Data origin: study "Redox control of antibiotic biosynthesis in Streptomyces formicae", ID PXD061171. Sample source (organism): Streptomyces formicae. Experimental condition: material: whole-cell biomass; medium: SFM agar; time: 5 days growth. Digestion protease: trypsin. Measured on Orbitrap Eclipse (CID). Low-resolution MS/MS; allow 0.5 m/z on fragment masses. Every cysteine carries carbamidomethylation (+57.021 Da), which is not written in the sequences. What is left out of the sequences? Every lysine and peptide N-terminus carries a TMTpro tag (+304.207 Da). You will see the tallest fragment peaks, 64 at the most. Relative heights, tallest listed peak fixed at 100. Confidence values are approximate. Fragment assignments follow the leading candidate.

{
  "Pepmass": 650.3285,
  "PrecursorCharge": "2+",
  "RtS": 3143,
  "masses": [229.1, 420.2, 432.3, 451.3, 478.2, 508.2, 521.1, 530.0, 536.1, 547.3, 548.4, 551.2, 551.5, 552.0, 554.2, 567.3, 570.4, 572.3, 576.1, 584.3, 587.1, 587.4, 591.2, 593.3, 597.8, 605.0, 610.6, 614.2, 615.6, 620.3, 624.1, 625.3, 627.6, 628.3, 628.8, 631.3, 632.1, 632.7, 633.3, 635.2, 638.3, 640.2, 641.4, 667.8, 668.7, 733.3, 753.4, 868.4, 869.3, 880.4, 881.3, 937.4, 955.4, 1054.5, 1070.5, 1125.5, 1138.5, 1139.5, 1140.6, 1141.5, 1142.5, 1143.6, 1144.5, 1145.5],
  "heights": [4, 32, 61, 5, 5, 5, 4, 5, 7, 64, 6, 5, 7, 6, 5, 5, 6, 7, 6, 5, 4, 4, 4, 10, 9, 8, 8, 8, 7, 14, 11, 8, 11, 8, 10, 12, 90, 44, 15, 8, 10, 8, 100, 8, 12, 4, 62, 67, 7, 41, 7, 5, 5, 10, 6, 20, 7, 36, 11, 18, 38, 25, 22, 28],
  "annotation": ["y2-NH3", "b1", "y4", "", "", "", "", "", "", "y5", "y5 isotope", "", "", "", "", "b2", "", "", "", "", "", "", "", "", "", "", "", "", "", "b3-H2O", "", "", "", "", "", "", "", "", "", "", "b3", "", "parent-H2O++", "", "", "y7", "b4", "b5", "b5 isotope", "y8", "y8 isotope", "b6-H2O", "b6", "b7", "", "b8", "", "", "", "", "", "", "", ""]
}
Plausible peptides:
1. DFADDSVAR: 99%
Modifications: only the fixed ones
Molecular formula: C49[13C]7H87N13[15N]2O20
Precursor mass error: -0.2 ppm
Explained intensity: 48%
Bond coverage: 8 of 8
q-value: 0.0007
Taxon: Streptomyces formicae
Neutral mass: 1298.642 Da
Stretches of unproven order: none